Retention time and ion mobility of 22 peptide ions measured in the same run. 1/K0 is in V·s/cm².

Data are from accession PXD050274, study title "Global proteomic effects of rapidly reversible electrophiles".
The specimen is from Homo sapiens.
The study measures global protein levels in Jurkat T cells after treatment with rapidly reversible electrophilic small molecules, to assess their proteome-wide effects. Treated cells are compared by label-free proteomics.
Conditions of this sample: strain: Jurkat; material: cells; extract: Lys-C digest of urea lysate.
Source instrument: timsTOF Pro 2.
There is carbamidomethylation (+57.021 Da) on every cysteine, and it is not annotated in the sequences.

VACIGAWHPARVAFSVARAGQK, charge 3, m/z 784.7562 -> 1/K0 1.008, RT 30.5 min
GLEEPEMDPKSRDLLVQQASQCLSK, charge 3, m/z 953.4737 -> 1/K0 0.997, RT 33.8 min
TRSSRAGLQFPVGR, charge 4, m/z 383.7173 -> 1/K0 0.747, RT 23.9 min
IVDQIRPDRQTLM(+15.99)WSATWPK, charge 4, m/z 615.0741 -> 1/K0 0.928, RT 34.6 min
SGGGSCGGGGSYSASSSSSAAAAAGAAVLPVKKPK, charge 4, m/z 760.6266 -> 1/K0 0.992, RT 27.0 min
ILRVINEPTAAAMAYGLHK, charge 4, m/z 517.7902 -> 1/K0 0.806, RT 33.3 min
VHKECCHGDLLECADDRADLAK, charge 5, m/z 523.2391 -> 1/K0 0.829, RT 22.8 min
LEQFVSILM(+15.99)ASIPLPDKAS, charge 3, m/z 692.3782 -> 1/K0 0.930, RT 55.9 min
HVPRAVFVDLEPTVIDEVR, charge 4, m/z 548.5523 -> 1/K0 0.844, RT 38.0 min
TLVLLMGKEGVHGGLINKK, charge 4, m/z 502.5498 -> 1/K0 0.757, RT 30.0 min
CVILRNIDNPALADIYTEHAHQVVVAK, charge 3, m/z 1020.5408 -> 1/K0 1.174, RT 35.3 min
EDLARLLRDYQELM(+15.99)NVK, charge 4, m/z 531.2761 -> 1/K0 0.773, RT 40.6 min
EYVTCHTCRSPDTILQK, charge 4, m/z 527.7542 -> 1/K0 0.827, RT 23.0 min
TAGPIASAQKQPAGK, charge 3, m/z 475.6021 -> 1/K0 0.775, RT 16.3 min
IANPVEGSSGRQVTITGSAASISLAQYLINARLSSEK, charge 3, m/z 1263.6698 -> 1/K0 1.267, RT 43.4 min
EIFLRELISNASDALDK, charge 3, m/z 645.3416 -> 1/K0 0.814, RT 46.0 min
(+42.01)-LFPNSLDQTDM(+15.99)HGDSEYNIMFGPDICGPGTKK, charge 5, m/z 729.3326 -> 1/K0 0.953, RT 36.3 min
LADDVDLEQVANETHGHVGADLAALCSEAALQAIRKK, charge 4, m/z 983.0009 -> 1/K0 1.126, RT 40.1 min
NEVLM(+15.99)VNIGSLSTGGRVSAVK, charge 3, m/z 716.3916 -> 1/K0 0.973, RT 34.8 min
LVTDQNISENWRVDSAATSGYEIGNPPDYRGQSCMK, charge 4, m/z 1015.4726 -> 1/K0 1.159, RT 34.2 min
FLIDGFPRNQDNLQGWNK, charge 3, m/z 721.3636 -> 1/K0 0.865, RT 37.8 min
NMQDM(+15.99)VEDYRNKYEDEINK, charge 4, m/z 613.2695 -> 1/K0 0.859, RT 29.8 min